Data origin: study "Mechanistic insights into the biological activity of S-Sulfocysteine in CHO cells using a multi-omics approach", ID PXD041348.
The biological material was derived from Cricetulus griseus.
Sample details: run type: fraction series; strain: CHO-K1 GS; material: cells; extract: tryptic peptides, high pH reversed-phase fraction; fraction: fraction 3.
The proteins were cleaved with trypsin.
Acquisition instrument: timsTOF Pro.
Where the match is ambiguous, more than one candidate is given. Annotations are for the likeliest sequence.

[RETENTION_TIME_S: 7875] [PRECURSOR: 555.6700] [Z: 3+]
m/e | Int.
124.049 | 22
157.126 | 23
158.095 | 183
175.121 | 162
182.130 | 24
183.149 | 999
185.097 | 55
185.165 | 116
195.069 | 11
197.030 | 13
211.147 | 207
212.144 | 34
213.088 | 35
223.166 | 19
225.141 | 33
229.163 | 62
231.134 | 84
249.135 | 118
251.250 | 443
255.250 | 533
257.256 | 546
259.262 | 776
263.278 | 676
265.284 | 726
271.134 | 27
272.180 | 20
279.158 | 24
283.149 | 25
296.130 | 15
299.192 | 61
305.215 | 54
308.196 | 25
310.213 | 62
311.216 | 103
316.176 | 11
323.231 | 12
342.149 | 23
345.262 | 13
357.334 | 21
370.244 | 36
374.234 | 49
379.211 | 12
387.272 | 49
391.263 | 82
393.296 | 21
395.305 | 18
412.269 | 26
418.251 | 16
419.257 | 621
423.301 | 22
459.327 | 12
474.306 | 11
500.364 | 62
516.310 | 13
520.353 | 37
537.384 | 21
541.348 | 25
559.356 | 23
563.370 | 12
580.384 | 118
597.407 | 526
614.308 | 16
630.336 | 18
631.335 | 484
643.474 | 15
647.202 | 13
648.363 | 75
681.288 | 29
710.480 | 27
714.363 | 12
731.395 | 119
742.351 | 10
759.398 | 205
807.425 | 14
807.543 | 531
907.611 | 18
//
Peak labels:
* 175.121 = y1
* 387.272 = y3
* 597.407 = y5
* 807.543 = y7
* 419.257 = b1
* 516.310 = b2
* 631.335 = b3
* 759.398 = b4
* 158.095 = y1-NH3
* 370.244 = y3-NH3
* 580.384 = y5-NH3
* 614.308 = b3-NH3
* 391.263 = a1
* 731.395 = a4
* 308.196 = internal PIP
* 310.213 = internal VPI
* 520.353 = internal PIPIV
* 305.215 = intact tag
Sequences that fit:
- [+304.2071]-NPDQVPIPIVLR: 99%
Modifications: a TMTpro tag on the N-terminus | Molecular formula: C70[13C]7H130N18[15N]2O20 | Explained intensity: 34% | Source protein: Rho GTPase-activating protein 1 (Arhgap1, G3GYJ1) | Protein positions: 253-264 | Taxon: Cricetulus griseus